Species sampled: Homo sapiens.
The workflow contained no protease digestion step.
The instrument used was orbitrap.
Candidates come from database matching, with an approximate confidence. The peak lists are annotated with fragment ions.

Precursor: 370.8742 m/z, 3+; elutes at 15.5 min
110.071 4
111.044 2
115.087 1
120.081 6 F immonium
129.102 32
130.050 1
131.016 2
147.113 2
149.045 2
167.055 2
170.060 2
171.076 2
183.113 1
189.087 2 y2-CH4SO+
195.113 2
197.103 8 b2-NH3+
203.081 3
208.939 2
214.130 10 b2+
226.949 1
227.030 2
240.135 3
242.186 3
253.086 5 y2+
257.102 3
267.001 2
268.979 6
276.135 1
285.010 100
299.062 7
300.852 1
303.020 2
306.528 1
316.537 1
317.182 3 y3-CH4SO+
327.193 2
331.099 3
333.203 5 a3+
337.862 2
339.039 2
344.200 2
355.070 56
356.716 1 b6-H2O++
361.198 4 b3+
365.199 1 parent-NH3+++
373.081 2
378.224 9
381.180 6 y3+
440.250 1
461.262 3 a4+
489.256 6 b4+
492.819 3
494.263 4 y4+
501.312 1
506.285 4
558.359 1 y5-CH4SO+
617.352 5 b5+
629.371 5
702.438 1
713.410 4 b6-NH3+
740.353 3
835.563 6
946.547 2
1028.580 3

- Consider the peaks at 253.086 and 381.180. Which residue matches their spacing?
  The distance between the peaks is 128.094, which fits the residue mass of lysine (K), 128.095.

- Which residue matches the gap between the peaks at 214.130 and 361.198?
  It works out to 147.068, which fits phenylalanine (F) (residue mass 147.068).

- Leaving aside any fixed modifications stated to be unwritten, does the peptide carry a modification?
  Yes, this peptide has oxidation on M9.

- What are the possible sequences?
  GRFQKIKSM(+15.99)
How sure: very high
Competing matches: -

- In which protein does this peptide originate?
  Spectrin alpha chain, non-erythrocytic 1 (SPTAN1, Q13813), residues 1744 to 1752.